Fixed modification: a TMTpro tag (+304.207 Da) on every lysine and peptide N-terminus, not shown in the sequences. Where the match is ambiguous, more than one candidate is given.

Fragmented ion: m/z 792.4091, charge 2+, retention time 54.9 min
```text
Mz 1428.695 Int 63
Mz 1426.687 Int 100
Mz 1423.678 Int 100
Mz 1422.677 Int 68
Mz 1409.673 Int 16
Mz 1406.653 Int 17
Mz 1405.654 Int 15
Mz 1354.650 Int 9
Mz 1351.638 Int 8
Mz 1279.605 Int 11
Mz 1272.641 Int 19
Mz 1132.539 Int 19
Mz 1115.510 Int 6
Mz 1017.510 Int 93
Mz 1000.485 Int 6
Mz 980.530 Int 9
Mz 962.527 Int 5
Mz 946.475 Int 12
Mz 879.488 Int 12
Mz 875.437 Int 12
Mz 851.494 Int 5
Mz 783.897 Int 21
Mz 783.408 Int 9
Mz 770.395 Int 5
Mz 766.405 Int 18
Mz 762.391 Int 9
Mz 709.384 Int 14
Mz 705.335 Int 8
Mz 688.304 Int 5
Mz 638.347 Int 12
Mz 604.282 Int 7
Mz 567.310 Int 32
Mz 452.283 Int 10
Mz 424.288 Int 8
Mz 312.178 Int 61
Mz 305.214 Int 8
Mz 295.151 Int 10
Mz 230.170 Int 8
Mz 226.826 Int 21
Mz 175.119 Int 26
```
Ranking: {"FDAAGITYEHR": 0.99}
Theoretical neutral mass: 1582.8064 Da; Precursor mass error: -1.8 ppm; Bond coverage: 9 of 10; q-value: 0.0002; Precursor neutral mass: 1582.804 Da; Order taken from the database: Y8-E9
Peaks accounted for: y1 (175.119) | y2-NH3 (295.151) | tag ion (305.214) | y2 (312.178) | a1 (424.288) | b1 (452.283) | b2 (567.310) | y4 (604.282) | b3 (638.347) | y5-NH3 (688.304) | y5 (705.335) | b4 (709.384) | b5 (766.405) | precursor-H2O++ (783.408) | precursor-NH3++ (783.897) | a6 (851.494) | y7 (875.437) | b6 (879.488) | y8 (946.475) | b7-H2O (962.527) | b7 (980.530) | y9-NH3 (1000.485) | y9 (1017.510) | y10-NH3 (1115.510) | y10 (1132.539) | b9 (1272.641)

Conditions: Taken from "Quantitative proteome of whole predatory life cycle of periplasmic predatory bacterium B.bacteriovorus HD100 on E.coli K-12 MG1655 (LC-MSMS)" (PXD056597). Sample origin: Bdellovibrio bacteriovorus HD100. Sample details: strain: HD100 and K-12 MG1655; material: cell pellet; genotype: wild type; medium: Ca/HEPES buffer. Enzyme used for proteolysis: trypsin. Instrument | Orbitrap Fusion Lumos.